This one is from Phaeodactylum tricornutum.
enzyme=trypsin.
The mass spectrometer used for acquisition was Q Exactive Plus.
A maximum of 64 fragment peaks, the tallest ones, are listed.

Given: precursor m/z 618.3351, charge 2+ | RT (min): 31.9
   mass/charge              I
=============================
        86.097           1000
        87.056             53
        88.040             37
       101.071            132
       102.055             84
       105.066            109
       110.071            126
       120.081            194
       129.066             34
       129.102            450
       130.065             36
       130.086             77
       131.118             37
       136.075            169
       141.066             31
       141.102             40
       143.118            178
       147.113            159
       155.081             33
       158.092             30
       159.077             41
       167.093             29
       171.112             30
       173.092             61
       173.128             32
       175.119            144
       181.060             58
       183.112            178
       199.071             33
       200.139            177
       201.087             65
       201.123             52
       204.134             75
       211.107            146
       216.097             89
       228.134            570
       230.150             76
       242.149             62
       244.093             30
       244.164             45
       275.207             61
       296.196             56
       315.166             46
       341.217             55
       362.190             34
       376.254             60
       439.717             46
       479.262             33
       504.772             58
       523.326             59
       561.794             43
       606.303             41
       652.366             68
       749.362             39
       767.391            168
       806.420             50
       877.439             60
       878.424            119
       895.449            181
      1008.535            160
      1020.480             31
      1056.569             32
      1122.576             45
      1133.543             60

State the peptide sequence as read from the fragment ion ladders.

Neutral precursor mass: 1234.656 Da, from m/z 618.3351 at charge 2+.

Take water plus a proton (19.018) as the start and read the y series from the C-terminus:
y1 147.113: +128.095 = K
y2 275.207: +128.094 = K
y3 376.254: +101.047 = T
y4 523.326: +147.072 = F
y5 652.366: +129.040 = E
y6 767.391: +115.025 = D
y7 895.449: +128.058 = Q
y8 1008.535: +113.086 = L/I
y9 1122.576: +114.041 = N
From the last y ion to the whole peptide (MH+): 113.09 = L/I

The b series goes from the N-terminus, and its starting value is a proton (1.007):
b2 228.134: +227.127 = tentatively A + R, or L/I + N, or Q + V, order unknown
b3 341.217: +113.083 = L/I

Calculated mass 1234.656 Da; matched peptide LNIQDEFTKK. The ladders do not distinguish L from I.

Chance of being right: 0.99
Assigned peaks: imm. L/I = 86.097 | imm. N = 87.056 | imm. D = 88.040 | imm. Q = 101.071 | imm. E = 102.055 | imm. F = 120.081 | y1-H2O = 129.102 | y1-NH3 = 130.086 | y1 = 147.113 | a2 = 200.139 | b2-NH3 = 211.107 | int QD-CO = 216.097 | b2 = 228.134 | int TK = 230.150 | int IQ = 242.149 | int QD = 244.093 | y2 = 275.207 | b3 = 341.217 | y3 = 376.254 | y7-NH3++ = 439.717 | y8++ = 504.772 | y4 = 523.326 | y9++ = 561.794 | y5 = 652.366 | y6 = 767.391 | y7-H2O = 877.439 | y7-NH3 = 878.424 | y7 = 895.449 | y8 = 1008.535 | y9 = 1122.576